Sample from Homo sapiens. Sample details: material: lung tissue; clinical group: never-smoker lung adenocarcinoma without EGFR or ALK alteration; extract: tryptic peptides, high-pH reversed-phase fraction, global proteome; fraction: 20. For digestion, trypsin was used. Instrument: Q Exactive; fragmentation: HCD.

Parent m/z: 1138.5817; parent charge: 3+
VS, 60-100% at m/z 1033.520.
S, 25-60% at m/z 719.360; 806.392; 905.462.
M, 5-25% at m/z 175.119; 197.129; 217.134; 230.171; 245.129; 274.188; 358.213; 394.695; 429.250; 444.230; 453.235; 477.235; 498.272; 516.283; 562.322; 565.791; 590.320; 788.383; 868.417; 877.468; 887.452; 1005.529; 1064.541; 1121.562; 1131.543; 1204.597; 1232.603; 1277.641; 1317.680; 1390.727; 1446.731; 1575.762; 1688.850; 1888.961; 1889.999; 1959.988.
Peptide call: (+229.16)-SC(+57.02)LESVQPFLASILEELM(+15.99)GPVSSGFSEVR
Assignment confidence: 90%
Calculated monoisotopic mass: 3412.7097 Da | Intensity explained: 86% | Backbone bonds with an ion: 13 of 28 | Protein: Protein Niban 1 (NIBAN1, Q9BZQ8) | Residues: 338-366 | Measured neutral mass: 3412.723 Da | Order not shown by the fragments: S1-C2, P8-F9, A11-M18, P20-V21, S22-E27
Annotation: y1 175.119, internal PV 197.129, internal PF-CO 217.134, intact tag 230.171, internal PF 245.129, y2 274.188, internal PFL 358.213, internal PFLA 429.250, b2 477.235, internal PFLAS 516.283, a3 562.322, b3 590.320, b4 719.360, b5-H2O 788.383, b5 806.392, y8 868.417, a6 877.468, b6-H2O 887.452, b6 905.462, a7 1005.529, b7 1033.520, y10 1064.541, y11 1121.562, y12-CH4SO 1204.597, b9 1277.641, y13-CH4SO 1317.680, b10 1390.727, y14-CH4SO 1446.731, y15-CH4SO 1575.762, y16-CH4SO 1688.850, y18-CH4SO 1888.961